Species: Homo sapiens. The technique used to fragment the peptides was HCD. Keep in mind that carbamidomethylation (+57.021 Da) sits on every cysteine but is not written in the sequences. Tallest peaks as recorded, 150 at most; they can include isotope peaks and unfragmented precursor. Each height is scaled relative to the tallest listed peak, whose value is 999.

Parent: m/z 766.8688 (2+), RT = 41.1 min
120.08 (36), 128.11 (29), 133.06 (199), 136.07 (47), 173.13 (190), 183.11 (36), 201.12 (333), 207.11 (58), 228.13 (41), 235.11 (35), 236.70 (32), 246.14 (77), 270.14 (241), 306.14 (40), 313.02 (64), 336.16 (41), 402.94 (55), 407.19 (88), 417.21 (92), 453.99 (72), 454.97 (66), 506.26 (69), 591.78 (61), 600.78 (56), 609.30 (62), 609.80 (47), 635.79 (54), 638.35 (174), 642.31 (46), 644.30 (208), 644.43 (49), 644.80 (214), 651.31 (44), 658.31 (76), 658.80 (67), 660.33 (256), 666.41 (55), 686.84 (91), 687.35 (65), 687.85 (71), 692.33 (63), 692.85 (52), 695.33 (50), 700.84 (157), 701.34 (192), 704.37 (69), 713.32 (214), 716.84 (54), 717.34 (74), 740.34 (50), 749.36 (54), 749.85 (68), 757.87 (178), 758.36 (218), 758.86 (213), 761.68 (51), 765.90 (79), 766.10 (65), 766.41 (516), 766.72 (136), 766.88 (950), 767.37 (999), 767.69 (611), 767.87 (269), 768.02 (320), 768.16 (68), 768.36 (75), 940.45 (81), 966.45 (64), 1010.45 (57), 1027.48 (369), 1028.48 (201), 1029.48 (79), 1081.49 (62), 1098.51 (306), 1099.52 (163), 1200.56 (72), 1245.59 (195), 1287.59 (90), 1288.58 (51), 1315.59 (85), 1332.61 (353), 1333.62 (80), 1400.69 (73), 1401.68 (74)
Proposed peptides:
* VTSFASNLHTDNLN, 0.99
Mods: none
Chemical formula: C65H101N19O24
Theoretical neutral mass: 1531.7267 Da
Mass error: -2.4 ppm
Share of listed intensity explained: 46%
Protein: Protein cordon-bleu (COBL, O75128)
Protein positions: 631-644
Species: Homo sapiens
Observed mass: 1531.723 Da
Fragment assignments: imm(F) 120.08, y(1) 133.06, a(2) 173.13, b(2)-H2O 183.11, b(2) 201.12, int(SF-CO) 207.11, y(2)-H2O 228.13, int(SF) 235.11, y(2) 246.14, b(3)-H2O 270.14, int(SFA) 306.14, int(TSFA) 407.19, b(4)-H2O 417.21, b(5) 506.26, b(12)-NH3²⁺ 635.79, b(12)²⁺ 644.30, b(12)²⁺ M+1 644.80, y(12)-NH3²⁺ 658.31, y(12)-NH3²⁺ M+1 658.80, b(13)-NH3²⁺ 692.33, b(13)²⁺ 700.84, b(13)²⁺ M+1 701.34, y(6) 713.32, y(13)²⁺ 717.34, parent-H2O²⁺ 757.87, parent-NH3²⁺ 758.36, parent-NH3²⁺ M+1 758.86, y(8) 940.45, y(9)-NH3 1010.45, y(9) 1027.48, y(9) M+1 1028.48, y(9) M+2 1029.48, y(10)-NH3 1081.49, y(10) 1098.51, y(11) 1245.59, b(12) 1287.59, y(12)-NH3 1315.59, y(12) 1332.61, y(12) M+1 1333.62, b(13) 1400.69